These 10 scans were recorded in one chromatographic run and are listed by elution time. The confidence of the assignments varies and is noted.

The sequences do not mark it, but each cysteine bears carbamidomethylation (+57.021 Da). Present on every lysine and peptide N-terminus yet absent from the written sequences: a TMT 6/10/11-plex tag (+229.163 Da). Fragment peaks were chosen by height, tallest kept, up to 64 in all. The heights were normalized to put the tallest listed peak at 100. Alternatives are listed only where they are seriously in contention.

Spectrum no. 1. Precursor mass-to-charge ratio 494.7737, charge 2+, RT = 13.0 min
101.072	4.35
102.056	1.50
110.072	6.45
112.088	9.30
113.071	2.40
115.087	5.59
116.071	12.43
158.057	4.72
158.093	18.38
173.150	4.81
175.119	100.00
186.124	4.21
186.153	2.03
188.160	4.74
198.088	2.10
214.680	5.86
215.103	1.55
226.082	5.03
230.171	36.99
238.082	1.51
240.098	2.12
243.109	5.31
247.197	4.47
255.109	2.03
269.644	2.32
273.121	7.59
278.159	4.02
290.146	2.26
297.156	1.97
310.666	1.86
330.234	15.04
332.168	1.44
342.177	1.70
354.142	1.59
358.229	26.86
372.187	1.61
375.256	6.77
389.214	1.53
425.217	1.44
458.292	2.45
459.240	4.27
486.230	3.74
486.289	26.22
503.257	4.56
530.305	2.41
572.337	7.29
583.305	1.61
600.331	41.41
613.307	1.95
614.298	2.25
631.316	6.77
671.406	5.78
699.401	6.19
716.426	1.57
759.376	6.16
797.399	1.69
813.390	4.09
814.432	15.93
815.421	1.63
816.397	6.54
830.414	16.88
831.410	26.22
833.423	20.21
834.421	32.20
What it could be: no peptide assigned

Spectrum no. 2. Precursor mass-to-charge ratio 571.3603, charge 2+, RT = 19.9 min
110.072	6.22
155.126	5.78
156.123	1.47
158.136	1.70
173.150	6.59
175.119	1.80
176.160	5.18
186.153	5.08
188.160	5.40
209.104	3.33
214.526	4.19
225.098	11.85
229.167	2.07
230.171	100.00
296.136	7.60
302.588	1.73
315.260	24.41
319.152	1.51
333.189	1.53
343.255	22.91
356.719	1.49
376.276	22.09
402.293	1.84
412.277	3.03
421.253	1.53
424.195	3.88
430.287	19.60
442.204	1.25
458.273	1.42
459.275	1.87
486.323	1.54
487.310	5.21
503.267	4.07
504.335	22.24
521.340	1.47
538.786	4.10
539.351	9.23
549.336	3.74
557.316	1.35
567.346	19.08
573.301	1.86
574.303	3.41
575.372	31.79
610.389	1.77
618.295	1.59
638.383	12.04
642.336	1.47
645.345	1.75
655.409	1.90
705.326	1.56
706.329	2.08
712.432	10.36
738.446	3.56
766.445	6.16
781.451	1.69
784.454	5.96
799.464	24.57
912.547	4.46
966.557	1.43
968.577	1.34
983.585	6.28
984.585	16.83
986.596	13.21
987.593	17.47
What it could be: none found

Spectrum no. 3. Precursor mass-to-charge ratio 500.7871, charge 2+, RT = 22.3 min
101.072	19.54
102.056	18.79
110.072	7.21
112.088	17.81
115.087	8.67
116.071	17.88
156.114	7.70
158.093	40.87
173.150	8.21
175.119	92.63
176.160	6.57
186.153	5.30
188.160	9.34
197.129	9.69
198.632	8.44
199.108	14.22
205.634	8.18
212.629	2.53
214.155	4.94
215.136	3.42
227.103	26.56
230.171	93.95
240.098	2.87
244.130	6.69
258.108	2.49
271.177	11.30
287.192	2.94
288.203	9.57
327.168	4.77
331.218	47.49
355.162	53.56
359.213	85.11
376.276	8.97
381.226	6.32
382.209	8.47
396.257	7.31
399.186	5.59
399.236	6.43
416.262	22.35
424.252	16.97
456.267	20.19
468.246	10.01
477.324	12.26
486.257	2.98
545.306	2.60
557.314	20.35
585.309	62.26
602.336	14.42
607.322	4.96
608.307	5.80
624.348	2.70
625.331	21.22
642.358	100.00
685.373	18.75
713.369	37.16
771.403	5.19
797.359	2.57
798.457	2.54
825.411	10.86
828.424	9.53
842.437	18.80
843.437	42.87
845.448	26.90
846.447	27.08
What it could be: no peptide assigned

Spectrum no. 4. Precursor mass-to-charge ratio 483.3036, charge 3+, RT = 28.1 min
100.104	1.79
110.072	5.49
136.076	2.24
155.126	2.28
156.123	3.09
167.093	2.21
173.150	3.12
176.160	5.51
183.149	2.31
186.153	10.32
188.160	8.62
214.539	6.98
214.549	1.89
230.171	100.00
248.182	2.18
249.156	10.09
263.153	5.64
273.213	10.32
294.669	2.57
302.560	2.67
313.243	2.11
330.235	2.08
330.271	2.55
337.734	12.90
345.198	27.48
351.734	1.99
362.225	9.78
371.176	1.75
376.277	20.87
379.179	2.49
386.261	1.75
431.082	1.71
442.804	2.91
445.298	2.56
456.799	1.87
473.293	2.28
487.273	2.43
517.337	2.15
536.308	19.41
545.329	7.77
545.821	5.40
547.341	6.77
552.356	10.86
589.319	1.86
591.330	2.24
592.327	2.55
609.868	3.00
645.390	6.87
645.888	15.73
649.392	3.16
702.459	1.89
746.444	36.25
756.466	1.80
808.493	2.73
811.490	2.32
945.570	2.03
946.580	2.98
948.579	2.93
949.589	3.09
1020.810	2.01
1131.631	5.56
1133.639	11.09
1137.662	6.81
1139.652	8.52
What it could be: no peptide assigned

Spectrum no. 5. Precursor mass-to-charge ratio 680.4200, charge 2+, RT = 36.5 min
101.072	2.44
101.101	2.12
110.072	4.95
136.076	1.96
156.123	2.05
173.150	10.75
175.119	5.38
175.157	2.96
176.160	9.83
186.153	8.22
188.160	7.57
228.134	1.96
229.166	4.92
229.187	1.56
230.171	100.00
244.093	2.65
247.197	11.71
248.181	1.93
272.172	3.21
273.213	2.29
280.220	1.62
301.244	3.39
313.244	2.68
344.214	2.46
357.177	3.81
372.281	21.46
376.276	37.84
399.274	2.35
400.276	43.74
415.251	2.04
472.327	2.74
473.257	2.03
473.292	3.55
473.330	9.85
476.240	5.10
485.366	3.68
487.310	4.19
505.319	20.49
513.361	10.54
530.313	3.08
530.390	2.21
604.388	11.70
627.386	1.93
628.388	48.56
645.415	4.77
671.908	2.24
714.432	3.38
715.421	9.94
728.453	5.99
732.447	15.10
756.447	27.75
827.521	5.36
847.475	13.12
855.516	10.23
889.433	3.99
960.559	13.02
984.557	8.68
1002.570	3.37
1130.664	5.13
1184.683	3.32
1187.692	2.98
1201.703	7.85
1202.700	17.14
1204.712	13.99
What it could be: no peptide assigned

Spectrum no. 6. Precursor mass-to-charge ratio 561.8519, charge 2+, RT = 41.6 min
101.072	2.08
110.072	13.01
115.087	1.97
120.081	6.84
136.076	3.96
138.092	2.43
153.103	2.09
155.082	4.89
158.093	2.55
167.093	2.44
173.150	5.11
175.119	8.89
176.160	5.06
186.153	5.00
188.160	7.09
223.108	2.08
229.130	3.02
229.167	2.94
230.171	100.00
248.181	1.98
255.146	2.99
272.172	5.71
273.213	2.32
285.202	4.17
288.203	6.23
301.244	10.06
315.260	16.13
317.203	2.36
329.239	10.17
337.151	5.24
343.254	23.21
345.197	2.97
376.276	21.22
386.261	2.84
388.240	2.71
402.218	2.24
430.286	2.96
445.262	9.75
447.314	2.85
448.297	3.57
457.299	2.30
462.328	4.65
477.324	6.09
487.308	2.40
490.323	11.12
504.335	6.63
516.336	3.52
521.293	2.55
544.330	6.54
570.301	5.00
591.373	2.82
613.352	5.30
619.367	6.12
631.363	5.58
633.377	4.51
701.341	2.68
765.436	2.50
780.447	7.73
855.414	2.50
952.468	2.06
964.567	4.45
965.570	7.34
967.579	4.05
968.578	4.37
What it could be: not identified

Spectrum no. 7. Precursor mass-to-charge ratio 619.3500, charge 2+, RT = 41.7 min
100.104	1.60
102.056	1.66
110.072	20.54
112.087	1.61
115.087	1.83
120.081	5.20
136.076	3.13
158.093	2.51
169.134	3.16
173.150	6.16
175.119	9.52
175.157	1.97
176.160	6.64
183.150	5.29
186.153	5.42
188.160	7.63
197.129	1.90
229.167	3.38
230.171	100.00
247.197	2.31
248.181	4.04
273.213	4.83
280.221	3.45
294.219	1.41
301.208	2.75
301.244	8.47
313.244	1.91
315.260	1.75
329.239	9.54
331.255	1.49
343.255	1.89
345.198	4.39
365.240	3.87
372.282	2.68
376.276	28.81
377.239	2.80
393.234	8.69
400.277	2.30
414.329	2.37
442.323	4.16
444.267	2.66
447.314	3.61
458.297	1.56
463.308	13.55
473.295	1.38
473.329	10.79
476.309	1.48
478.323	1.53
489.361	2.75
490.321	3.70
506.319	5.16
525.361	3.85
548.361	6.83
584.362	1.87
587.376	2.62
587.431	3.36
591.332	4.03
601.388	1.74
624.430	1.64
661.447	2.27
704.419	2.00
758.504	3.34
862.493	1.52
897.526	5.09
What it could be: not identified

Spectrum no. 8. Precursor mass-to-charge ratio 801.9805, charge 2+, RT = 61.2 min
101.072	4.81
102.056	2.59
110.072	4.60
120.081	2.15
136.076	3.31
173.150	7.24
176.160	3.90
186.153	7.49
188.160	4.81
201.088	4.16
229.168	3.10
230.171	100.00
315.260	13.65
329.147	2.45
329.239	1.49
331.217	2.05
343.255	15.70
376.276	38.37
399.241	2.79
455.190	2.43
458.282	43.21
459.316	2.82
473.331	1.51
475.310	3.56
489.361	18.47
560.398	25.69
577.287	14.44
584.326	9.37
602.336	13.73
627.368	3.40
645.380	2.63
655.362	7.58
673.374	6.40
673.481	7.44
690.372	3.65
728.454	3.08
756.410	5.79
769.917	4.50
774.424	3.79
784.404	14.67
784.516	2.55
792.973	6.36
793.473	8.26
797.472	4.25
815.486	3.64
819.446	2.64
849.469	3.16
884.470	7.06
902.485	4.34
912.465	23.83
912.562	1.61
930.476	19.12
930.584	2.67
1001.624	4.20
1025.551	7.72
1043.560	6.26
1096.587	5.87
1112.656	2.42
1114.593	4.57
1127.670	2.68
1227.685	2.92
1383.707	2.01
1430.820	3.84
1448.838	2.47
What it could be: no peptide assigned

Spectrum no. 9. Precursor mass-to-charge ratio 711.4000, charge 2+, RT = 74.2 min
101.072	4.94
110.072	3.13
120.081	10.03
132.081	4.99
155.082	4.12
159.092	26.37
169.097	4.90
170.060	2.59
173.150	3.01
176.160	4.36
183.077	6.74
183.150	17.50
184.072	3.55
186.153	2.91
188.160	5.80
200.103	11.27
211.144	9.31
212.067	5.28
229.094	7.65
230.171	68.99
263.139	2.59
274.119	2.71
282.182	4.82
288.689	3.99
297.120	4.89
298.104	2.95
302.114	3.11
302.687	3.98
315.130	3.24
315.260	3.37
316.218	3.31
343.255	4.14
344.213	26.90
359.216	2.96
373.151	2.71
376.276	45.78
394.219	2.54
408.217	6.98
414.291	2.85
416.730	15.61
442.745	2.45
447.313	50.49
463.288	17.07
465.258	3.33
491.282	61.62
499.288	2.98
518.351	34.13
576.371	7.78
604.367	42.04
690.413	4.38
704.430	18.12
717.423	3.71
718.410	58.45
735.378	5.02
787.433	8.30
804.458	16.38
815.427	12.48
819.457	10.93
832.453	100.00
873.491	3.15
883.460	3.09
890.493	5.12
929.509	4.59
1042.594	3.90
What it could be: not identified
Seems to contain ions of: NFINNPLAQADWAAK, charge 3, m/z 711.07; its peaks: y1 376.28, y2 447.31, b2 491.28, y3 518.35, b3 604.37, y4 704.43, b4 718.41, y5 819.46, b5 832.45, y6 890.49, b6 929.51, b7 1042.59

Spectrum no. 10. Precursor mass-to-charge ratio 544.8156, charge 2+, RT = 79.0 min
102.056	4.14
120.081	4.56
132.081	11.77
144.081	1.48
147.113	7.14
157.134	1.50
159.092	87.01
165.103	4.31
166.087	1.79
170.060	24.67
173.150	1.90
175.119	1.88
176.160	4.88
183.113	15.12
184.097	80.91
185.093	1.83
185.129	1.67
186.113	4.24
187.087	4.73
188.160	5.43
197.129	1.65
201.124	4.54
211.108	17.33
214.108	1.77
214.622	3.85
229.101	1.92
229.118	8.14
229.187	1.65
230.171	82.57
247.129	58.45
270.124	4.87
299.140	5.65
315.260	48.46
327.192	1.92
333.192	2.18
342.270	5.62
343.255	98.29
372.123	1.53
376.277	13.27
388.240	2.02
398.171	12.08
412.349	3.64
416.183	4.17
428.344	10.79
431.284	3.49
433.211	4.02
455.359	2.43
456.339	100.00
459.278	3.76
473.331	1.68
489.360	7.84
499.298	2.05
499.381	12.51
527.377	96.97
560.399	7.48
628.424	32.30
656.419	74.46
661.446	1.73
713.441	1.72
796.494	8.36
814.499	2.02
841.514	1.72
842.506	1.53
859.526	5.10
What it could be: unassigned

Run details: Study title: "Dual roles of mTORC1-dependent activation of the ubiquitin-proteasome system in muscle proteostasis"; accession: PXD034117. The material is from Mus musculus. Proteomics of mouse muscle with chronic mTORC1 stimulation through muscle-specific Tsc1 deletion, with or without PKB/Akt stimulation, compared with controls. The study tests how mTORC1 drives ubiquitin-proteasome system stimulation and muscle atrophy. Sample details: material: skeletal muscle. The digest was prepared with trypsin. The measurements were made on Q Exactive HF.